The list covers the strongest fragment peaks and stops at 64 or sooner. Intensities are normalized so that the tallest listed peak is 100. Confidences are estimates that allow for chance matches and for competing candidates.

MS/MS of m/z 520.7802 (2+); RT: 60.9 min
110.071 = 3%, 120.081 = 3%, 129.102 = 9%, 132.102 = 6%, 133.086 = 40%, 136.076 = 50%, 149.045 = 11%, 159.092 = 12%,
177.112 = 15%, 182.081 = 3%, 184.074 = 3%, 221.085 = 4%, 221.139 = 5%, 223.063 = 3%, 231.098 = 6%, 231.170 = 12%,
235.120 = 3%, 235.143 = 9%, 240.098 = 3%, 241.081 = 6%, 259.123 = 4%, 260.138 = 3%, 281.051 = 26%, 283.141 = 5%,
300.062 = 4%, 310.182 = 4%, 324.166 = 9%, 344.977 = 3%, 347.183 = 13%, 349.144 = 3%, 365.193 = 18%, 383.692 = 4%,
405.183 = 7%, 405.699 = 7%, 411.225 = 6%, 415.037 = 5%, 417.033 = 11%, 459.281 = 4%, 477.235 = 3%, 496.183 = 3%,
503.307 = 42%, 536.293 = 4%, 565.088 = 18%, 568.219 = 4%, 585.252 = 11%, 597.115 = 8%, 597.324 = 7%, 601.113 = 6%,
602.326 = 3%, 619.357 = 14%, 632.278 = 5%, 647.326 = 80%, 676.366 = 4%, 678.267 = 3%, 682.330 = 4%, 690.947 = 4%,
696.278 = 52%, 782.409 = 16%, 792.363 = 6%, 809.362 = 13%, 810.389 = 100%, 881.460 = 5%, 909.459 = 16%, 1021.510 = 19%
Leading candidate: HVQPGQYVL
Assignment confidence: high
Lower-ranked matches: -
Elemental formula: C48H73N13O13
Calculated mass: 1039.5451 Da
Mass error: +0.7 ppm
Share of listed intensity explained: 42%
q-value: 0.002
Protein: Indian hedgehog protein (IHH, Q14623)
Location: 297-305
Taxon: Homo sapiens
Fragment annotation: 132.10 -> y1, 231.17 -> y2, 676.37 -> y6, 365.19 -> b3, 260.14 -> b5^2, 647.33 -> b6, 324.17 -> b6^2, 810.39 -> b7, 405.70 -> b7^2, 909.46 -> b8, 347.18 -> b3-18, 881.46 -> a8, 283.14 -> QPG internal, 110.07 -> imm H, 136.08 -> imm Y

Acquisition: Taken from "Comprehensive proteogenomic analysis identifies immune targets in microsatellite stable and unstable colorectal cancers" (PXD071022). The origin of the sample is Homo sapiens. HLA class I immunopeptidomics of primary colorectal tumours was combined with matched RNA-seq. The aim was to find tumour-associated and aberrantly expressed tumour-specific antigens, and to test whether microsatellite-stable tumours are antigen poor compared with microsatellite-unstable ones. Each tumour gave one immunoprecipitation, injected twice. Take into account that no protease digestion was applied to these peptides. Acquisition was done on Orbitrap Ascend.